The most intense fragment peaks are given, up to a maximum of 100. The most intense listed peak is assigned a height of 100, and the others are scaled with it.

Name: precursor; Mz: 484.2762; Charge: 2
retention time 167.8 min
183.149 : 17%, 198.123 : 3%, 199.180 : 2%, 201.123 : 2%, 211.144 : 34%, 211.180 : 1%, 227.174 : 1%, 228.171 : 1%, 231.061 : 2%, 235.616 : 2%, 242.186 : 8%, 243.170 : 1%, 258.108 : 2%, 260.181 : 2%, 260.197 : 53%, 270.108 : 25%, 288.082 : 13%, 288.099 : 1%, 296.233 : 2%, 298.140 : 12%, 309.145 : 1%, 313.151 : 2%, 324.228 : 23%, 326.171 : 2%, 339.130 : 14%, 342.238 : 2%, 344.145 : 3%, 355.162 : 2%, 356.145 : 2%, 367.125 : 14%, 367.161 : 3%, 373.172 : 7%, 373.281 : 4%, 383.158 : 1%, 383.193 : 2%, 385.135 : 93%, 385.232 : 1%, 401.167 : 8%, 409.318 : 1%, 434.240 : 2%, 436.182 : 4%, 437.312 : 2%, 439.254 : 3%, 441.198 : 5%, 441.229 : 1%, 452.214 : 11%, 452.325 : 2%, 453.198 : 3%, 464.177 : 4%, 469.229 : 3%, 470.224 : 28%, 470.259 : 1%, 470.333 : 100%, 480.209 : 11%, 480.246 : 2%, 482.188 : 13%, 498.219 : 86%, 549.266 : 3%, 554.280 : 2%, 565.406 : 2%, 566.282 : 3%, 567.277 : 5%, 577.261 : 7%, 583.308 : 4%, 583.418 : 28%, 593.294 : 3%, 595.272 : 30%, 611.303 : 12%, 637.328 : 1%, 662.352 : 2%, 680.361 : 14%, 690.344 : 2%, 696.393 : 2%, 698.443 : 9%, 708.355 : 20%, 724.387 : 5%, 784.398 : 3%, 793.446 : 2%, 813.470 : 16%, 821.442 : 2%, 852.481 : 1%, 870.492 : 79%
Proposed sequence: PGDDIPIIK
Posterior probability: 99%
Modified residues: none | Precursor error: -0.8 ppm | Explained intensity: 83% | Bonds covered: 8 of 8 | Precursor neutral mass: 966.538 Da | Cleavage: one end was not made by the enzyme
Peaks accounted for:
183.15 → IP-CO internal
199.18 → II-CO internal
211.14 → IP internal
227.17 → II internal
231.06 → DD internal
242.19 → y2-H2O
243.17 → y2-NH3
260.20 → y2
270.11 → b3
288.08 → GDD internal
324.23 → IPI internal
326.17 → DIP internal
344.15 → DDI internal
367.13 → b4-H2O
373.28 → y3
385.14 → b4
401.17 → GDDI internal
437.31 → IPII internal
439.25 → DIPI internal
441.20 → DDIP internal
452.33 → y4-H2O
470.22 → a5
470.33 → y4
480.21 → b5-H2O
498.22 → b5
567.28 → a6
577.26 → b6-H2O
583.42 → y5
595.27 → b6
680.36 → a7
690.34 → b7-H2O
698.44 → y6
708.36 → b7
793.45 → a8
813.47 → y7
821.44 → b8
852.48 → y8-H2O
870.49 → y8

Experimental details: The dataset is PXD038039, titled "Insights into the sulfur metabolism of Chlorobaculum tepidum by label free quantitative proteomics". Species of origin: Chlorobaculum tepidum TLS. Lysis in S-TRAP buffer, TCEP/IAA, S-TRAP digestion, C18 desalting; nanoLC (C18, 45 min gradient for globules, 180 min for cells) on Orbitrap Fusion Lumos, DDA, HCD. Sample details: material: whole cell lysate; time: 20 hours post incubation. The digest was prepared with trypsin. The data were collected using HCD fragmentation.